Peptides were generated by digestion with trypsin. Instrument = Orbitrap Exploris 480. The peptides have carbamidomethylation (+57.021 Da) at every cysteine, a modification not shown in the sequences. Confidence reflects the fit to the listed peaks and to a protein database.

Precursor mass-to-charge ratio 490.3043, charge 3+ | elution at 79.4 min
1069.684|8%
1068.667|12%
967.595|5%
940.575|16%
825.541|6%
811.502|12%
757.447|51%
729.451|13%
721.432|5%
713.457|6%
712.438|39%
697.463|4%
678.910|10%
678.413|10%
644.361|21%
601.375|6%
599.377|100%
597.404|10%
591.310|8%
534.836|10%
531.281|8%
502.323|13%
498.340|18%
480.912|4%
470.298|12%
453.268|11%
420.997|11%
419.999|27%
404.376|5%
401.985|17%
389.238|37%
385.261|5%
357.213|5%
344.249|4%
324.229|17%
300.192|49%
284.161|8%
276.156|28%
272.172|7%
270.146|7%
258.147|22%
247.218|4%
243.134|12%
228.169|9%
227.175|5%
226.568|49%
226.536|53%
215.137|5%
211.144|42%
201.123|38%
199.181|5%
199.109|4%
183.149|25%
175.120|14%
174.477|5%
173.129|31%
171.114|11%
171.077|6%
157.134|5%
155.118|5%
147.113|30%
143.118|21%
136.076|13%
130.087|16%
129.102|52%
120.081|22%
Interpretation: ISTVKDLLPLLEK
Chance of being right: 0.99
Mods: none
Chemical formula: C68H121N15O20
Matched intensity: 63%
Backbone bonds with an ion: 11 of 12
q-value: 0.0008
Order not shown by the fragments: T3-V4
Annotated peaks:
| m/z | ion |
|---|---|
| 129.102 | y1-H2O |
| 130.087 | y1-NH3 |
| 147.113 | y1 |
| 173.129 | a2 |
| 183.149 | internal-LP-CO |
| 199.181 | internal-LL-CO |
| 201.123 | b2 |
| 211.144 | internal-LP |
| 215.137 | internal-LE-CO |
| 227.175 | internal-LL |
| 228.169 | internal-VK |
| 243.134 | internal-LE |
| 258.147 | y2-H2O |
| 276.156 | y2 |
| 284.161 | b3-H2O |
| 300.192 | y5(2+) |
| 324.229 | internal-LLP |
| 357.213 | internal-KDL |
| 389.238 | y3 |
| 453.268 | internal-PLLE |
| 470.298 | internal-KDLL |
| 502.323 | y4 |
| 534.836 | y9(2+) |
| 599.377 | y5 |
| 644.361 | b6 |
| 678.413 | y12(2+) |
| 678.910 | y12(2+)+i |
| 729.451 | a7 |
| 757.447 | b7 |
| 825.541 | y7 |
| 940.575 | y8 |
| 1068.667 | y9 |